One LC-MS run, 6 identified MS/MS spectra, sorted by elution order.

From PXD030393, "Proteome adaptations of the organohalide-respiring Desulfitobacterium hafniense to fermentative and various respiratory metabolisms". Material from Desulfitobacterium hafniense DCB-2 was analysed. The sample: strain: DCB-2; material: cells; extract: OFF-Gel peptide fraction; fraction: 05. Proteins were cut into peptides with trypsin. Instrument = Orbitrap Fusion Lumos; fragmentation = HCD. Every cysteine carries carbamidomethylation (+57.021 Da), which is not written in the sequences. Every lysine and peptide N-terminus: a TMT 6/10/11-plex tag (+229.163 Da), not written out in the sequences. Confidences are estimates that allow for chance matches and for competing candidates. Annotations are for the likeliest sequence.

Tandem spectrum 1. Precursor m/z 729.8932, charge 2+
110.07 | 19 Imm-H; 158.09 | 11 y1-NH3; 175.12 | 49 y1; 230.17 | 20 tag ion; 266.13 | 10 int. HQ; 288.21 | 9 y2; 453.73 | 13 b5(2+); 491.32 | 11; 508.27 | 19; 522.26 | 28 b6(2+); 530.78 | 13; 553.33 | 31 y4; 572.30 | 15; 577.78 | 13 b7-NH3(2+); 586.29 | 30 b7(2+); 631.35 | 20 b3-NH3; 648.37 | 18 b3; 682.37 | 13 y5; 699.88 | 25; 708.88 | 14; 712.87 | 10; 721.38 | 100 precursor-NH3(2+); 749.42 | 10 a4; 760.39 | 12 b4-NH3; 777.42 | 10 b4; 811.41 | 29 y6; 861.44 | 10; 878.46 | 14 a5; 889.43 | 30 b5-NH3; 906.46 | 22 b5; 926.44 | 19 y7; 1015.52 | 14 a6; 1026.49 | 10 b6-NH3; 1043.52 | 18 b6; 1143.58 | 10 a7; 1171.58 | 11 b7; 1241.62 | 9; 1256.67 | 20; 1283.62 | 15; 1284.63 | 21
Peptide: FRDEEHQLR (confidence 99%)

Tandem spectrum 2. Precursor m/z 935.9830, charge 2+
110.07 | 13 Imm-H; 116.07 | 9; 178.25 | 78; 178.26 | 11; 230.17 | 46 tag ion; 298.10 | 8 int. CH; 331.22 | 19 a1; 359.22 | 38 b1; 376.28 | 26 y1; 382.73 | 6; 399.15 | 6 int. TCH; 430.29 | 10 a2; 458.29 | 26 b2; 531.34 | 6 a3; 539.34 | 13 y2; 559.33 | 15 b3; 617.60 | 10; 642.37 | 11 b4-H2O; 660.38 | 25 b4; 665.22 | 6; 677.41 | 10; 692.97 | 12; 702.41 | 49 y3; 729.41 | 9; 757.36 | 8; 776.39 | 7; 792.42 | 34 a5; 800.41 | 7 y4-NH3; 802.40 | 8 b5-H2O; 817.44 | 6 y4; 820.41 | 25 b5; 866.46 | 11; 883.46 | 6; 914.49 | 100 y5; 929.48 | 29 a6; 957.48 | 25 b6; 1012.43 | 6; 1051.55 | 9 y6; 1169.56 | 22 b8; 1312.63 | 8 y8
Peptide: EVTTCHPDYYK (confidence 99%)

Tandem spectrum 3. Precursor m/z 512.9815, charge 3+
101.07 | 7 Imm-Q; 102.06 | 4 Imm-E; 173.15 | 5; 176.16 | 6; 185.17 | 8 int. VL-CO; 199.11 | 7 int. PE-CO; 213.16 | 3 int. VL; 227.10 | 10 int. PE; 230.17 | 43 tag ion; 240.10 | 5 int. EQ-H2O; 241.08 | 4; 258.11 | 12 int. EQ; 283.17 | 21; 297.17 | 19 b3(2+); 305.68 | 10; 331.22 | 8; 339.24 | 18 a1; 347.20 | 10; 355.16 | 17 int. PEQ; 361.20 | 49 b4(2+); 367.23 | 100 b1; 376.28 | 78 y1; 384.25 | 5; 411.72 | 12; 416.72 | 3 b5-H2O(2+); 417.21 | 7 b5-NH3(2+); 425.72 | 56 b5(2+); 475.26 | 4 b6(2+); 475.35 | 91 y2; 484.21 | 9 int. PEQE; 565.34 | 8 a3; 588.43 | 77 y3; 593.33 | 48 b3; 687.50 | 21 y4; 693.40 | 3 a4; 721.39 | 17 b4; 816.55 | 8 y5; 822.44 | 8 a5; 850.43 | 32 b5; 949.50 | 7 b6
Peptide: HPEQEVLVK (confidence 99%)

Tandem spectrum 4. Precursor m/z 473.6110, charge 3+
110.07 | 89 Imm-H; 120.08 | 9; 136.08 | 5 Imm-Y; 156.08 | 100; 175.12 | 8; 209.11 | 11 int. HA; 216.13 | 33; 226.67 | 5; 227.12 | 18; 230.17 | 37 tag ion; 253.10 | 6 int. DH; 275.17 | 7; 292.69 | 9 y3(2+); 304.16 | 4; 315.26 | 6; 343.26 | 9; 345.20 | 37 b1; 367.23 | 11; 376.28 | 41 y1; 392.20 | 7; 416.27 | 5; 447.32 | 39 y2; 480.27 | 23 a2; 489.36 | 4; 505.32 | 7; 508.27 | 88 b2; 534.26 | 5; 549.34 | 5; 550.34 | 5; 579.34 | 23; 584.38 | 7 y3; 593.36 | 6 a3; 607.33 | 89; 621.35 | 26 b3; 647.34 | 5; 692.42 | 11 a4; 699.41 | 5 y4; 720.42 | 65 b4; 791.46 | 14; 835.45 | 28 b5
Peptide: DYLVDHAK (confidence 99%)

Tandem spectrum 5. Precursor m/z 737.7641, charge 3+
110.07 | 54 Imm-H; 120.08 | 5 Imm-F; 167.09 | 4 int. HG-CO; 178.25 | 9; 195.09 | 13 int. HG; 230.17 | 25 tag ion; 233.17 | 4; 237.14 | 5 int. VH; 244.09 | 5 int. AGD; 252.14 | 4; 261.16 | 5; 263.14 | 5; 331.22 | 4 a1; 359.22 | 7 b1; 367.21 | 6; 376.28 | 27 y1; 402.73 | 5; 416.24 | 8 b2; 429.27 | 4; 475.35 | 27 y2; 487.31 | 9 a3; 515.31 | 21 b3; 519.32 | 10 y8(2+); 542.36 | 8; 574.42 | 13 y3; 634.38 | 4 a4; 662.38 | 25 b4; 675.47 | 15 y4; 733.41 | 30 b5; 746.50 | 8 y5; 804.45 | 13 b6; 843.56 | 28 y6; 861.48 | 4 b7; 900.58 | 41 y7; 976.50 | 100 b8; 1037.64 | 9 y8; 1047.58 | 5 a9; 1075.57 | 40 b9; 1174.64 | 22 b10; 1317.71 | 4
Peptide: EGVFAAGDVVHGPATVVK (confidence 99%)

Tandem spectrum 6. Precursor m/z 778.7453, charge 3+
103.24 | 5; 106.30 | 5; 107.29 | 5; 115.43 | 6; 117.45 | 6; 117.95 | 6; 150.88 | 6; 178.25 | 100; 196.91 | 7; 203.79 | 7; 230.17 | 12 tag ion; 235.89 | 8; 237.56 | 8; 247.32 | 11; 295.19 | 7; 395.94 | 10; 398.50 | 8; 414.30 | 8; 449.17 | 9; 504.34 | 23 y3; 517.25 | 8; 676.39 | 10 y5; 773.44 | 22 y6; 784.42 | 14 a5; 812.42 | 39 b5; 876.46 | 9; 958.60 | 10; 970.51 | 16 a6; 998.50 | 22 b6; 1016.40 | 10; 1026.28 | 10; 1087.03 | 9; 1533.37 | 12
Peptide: TYFGNWPGVYFPGDGAK (confidence 90%)